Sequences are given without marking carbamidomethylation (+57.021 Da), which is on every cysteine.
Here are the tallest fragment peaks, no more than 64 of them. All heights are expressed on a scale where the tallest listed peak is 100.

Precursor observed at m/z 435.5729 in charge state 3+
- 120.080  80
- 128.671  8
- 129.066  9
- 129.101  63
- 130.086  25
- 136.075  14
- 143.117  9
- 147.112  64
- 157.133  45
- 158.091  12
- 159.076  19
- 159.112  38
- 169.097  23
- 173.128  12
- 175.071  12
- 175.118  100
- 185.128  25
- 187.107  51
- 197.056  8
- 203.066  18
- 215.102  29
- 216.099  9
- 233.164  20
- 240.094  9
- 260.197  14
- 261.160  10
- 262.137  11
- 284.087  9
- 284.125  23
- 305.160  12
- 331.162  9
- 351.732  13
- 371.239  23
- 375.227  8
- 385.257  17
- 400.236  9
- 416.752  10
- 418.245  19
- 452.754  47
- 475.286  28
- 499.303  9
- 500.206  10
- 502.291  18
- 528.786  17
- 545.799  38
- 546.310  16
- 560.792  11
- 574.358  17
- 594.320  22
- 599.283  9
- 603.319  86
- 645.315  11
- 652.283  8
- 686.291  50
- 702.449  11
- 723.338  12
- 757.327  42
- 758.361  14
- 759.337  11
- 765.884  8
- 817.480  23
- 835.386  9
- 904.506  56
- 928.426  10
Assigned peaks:
m/z 147.112: y1 +K
m/z 260.197: y2 +I
m/z 475.286: y4 +SQ
m/z 574.358: y5 +V
m/z 702.449: y6 +K
m/z 351.732: y6^2
m/z 817.480: y7 +D
m/z 904.506: y8 +S
m/z 452.754: y8^2
m/z 502.291: y9^2 +V
m/z 545.799: y10^2 +S
m/z 603.319: y11^2 +D
m/z 215.102: b2 +VD
m/z 129.101: y1-H2O
m/z 130.086: y1-NH3
m/z 400.236: y7-H2O^2
m/z 594.320: y11-H2O^2
m/z 284.125: b3-H2O
m/z 187.107: a2
m/z 331.162: internal SDK
Plausible peptides:
1) VDSVSDKVSQIK (confidence 99%)
PTMs: none
Monoisotopic mass: 1303.6983 Da
Error: -1.1 ppm
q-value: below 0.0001
Order not fixed by the main ion series: S9-Q10

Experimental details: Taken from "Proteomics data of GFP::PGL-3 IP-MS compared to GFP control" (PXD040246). The material is from Caenorhabditis elegans. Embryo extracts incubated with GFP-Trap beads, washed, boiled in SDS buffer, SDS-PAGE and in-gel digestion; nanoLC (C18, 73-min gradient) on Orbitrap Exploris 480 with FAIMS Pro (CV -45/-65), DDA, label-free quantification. The sample: material: embryos; treatment: heat stress (26 °C); extract: GFP-Trap immunoprecipitation. Digested with trypsin. For these measurements the instrument was Orbitrap Exploris 480 and fragmentation was done by HCD.